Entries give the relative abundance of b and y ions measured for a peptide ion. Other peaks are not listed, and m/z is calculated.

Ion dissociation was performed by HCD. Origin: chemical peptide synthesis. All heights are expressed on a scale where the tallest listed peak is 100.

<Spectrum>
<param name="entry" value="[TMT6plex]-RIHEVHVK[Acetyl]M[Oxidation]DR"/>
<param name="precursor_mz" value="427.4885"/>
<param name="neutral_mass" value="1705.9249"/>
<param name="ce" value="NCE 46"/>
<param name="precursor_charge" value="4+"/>
<mass>175.119 193.639 290.146 318.711 334.533 383.232 386.271 424.258 432.766 437.181 499.355 501.296 550.830 607.287 636.414 765.457 864.525</mass>
<int>57 7 12 35 4 100 10 5 27 3 3 25 2 2 8 23 8</int>
<assignment>"y1" "b1++" "y2" "b3++" "b6+++" "b4++" "b1" "b8+++" "b5++" "y3" "b2" "b6++" "b7++" "y4" "b3" "b4" "b5"</assignment>
</Spectrum>

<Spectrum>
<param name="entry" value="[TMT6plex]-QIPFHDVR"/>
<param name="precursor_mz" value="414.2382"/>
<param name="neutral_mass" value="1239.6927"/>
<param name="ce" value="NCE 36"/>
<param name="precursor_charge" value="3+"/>
<mass>120.081 175.119 263.640 274.187 358.229 385.701 389.214 471.313 526.273 568.366 673.342 715.434 770.394</mass>
<int>1 18 13 84 100 2 17 75 18 3 12 8 11</int>
<assignment>"imm(F)" "y1" "y4++" "y2" "b1" "y6++" "y3" "b2" "y4" "b3" "y5" "b4" "y6"</assignment>
</Spectrum>

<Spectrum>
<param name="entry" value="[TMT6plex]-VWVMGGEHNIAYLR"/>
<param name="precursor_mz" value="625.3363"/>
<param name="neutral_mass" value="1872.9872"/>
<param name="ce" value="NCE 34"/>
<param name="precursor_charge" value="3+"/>
<mass>175.119 329.239 443.748 451.266 515.318 522.303 563.289 565.291 614.386 620.311 630.811 635.388 676.853 712.371 745.427 749.430 802.448 886.489 988.512 1129.575</mass>
<int>47 24 47 12 29 53 47 12 53 100 12 47 18 18 18 71 6 18 41 12</int>
<assignment>"y1" "b1" "y7++" "y3" "b2" "y4" "b8++" "y10++" "b3" "b9++" "y11++" "y5" "b10++" "b11++" "b4" "y6" "b5" "y7" "b7" "y10"</assignment>
</Spectrum>

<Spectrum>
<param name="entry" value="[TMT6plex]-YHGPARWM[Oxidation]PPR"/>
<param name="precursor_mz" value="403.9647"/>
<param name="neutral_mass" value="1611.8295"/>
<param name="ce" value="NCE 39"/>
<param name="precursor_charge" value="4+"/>
<mass>175.119 185.116 265.650 272.172 294.161 304.506 342.687 342.848 366.533 369.224 378.206 393.234 407.542 415.545 429.724 456.256 465.242 513.769 516.260 530.292 542.279 549.296 587.314 702.339</mass>
<int>27 2 52 11 8 3 2 4 2 35 3 100 1 2 2 5 14 12 2 9 10 1 6 2</int>
<assignment>"y1" "y3++" "b2++" "y2" "b3++" "b6+++" "b4++" "y8+++" "b7+++" "y3" "b5++" "b1" "y10+++" "b8+++" "y6++" "b6++" "y7++" "y8++" "y4" "b2" "y9++" "b7++" "b3" "y5"</assignment>
</Spectrum>

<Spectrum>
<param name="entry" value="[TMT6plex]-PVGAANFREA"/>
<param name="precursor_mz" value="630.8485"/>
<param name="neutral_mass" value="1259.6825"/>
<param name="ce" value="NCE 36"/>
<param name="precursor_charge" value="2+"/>
<mass>219.098 327.223 375.199 426.291 483.313 521.803 554.350 586.325 625.387 636.310 707.347 739.430 778.384 835.406 886.498 934.474</mass>
<int>7 9 14 65 42 84 86 32 82 13 13 100 13 61 25 27</int>
<assignment>"y2" "b1" "y3" "b2" "b3" "b8++" "b4" "b9++" "b5" "y5" "y6" "b6" "y7" "y8" "b7" "y9"</assignment>
</Spectrum>

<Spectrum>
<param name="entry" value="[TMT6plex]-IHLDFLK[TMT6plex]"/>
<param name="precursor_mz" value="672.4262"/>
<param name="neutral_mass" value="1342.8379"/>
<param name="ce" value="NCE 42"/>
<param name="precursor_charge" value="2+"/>
<mass>343.254 354.716 376.276 480.313 489.360 501.303 593.397 636.428 708.424 751.455 855.493 864.539 968.577 1001.598</mass>
<int>100 4 80 65 34 5 13 62 51 36 10 20 4 14</int>
<assignment>"b1" "b4++" "y1" "b2" "y2" "y6++" "b3" "y3" "b4" "y4" "b5" "y5" "b6" "y6"</assignment>
</Spectrum>

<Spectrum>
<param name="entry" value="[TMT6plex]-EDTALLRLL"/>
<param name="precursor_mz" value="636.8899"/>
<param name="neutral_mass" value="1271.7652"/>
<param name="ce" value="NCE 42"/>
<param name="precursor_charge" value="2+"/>
<mass>132.102 245.186 359.213 401.287 474.240 514.371 514.801 571.343 575.287 627.455 646.325 698.492 759.409 799.540 872.493 914.567</mass>
<int>4 14 19 10 56 8 33 3 26 4 100 6 86 48 26 15</int>
<assignment>"y1" "y2" "b1" "y3" "b2" "y4" "b7++" "b8++" "b3" "y5" "b4" "y6" "b5" "y7" "b6" "y8"</assignment>
</Spectrum>

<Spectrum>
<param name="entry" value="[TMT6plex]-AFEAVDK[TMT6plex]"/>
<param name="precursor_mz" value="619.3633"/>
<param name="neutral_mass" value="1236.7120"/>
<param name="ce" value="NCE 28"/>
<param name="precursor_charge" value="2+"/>
<mass>301.207 376.276 448.276 491.303 577.318 590.371 648.355 661.408 747.424 790.451 862.451 937.519</mass>
<int>39 100 16 17 33 14 16 29 11 13 45 19</int>
<assignment>"b1" "y1" "b2" "y2" "b3" "y3" "b4" "y4" "b5" "y5" "b6" "y6"</assignment>
</Spectrum>

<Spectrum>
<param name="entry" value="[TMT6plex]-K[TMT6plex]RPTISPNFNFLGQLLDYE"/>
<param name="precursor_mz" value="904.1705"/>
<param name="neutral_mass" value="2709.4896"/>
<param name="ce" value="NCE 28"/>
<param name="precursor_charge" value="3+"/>
<mass>148.060 311.124 426.151 527.860 539.235 571.377 652.319 676.924 750.459 780.377 807.480 837.399 881.014 937.556 950.483 966.067 1030.096 1086.638 1143.180 1200.694</mass>
<int>8 61 10 4 14 10 12 8 18 4 37 10 63 100 4 33 98 71 37 73</int>
<assignment>"y1" "y2" "y3" "b5++" "y4" "b6++" "y5" "b8++" "b9++" "y6" "b10++" "y7" "b11++" "b12++" "y8" "b13++" "b14++" "b15++" "b16++" "b17++"</assignment>
</Spectrum>

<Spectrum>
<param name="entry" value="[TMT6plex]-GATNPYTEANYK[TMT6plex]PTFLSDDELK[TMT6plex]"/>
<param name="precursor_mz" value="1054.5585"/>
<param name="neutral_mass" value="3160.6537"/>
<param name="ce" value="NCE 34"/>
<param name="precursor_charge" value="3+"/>
<mass>287.192 358.229 376.276 459.276 489.360 573.319 618.402 670.372 697.374 733.429 833.435 876.003 884.967 934.483 935.488 957.535 1014.556 1050.075 1057.552 1063.526 1114.596 1134.563 1195.641 1215.123 1248.606 1272.637 1295.178 1296.688 1337.158 1393.741</mass>
<int>8 13 39 17 23 47 38 9 7 22 12 19 100 9 22 18 7 8 9 14 11 9 10 10 15 12 28 11 7 70</int>
<assignment>"b1" "b2" "y1" "b3" "y2" "b4" "y3" "b5" "y10++" "y4" "b6" "y11++" "b12++" "b7" "y6" "y12++" "y13++" "y14++" "b15++" "b8" "y15++" "b9" "y8" "b18++" "b10" "b19++" "y18++" "y9" "b20++" "y10"</assignment>
</Spectrum>

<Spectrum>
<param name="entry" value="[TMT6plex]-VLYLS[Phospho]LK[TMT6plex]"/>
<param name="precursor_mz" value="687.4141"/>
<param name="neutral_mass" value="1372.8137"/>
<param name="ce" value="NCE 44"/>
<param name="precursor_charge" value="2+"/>
<mass>329.239 376.276 442.323 489.360 605.386 718.470</mass>
<int>100 67 68 18 39 11</int>
<assignment>"b1" "y1" "b2" "y2" "b3" "b4"</assignment>
</Spectrum>

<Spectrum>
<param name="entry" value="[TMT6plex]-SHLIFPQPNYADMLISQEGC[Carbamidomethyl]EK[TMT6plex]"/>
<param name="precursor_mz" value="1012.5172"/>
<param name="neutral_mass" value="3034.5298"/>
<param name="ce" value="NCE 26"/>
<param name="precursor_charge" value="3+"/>
<mass>376.276 414.252 454.261 462.779 505.318 526.808 533.755 567.345 590.297 632.356 646.840 665.349 680.429 713.888 722.370 749.406 806.920 827.498 851.413 872.440 928.982 979.472 985.524 992.471 1029.040 1052.609 1066.504 1157.591 1178.561 1179.588 1292.672</mass>
<int>26 7 5 3 15 12 7 16 3 10 4 15 44 25 65 15 100 60 51 61 58 29 23 12 9 42 98 4 5 41 9</int>
<assignment>"y1" "b5++" "b2" "b6++" "y2" "b7++" "y7++" "b3" "y8++" "b9++" "y9++" "y3" "b4" "b10++" "y4" "b11++" "b12++" "b5" "y5" "b13++" "b14++" "y6" "b15++" "y15++" "b16++" "b7" "y7" "b18++" "y18++" "y8" "y9"</assignment>
</Spectrum>

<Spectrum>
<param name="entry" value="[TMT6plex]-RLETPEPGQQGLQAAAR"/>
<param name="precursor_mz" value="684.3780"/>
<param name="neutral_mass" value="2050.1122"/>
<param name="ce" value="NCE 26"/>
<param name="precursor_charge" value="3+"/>
<mass>175.119 193.639 246.156 314.703 317.193 365.226 388.230 407.730 471.759 478.274 516.289 526.801 548.797 555.311 619.341 628.398 629.373 661.844 683.370 686.394 711.881 729.446 768.423 814.453 832.452 867.970 903.489 939.008 942.512 955.541 999.533 1096.586 1109.615 1237.674 1322.681 1423.729</mass>
<int>8 1 3 16 3 9 7 3 3 100 12 10 93 12 38 3 6 9 37 36 17 5 13 26 12 8 7 11 6 44 10 45 3 3 5 4</int>
<assignment>"y1" "b1++" "y2" "b3++" "y3" "b4++" "y4" "y8++" "y9++" "b6++" "y5" "b7++" "y11++" "b8++" "b9++" "b3" "y6" "y13++" "b10++" "y7" "b11++" "b4" "b12++" "y8" "b13++" "b14++" "b15++" "b16++" "y9" "b6" "y10" "y11" "b8" "b9" "y13" "y14"</assignment>
</Spectrum>

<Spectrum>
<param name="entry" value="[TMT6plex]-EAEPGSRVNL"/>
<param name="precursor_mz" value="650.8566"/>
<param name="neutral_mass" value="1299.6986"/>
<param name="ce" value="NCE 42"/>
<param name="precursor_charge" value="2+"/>
<mass>132.102 246.145 359.213 430.250 478.754 501.314 559.292 585.309 588.346 645.368 656.345 713.367 742.421 800.399 871.463 942.500</mass>
<int>3 4 37 27 27 2 100 9 2 3 5 15 63 9 5 18</int>
<assignment>"y1" "y2" "b1" "b2" "b7++" "y4" "b3" "b9++" "y5" "y6" "b4" "b5" "y7" "b6" "y8" "y9"</assignment>
</Spectrum>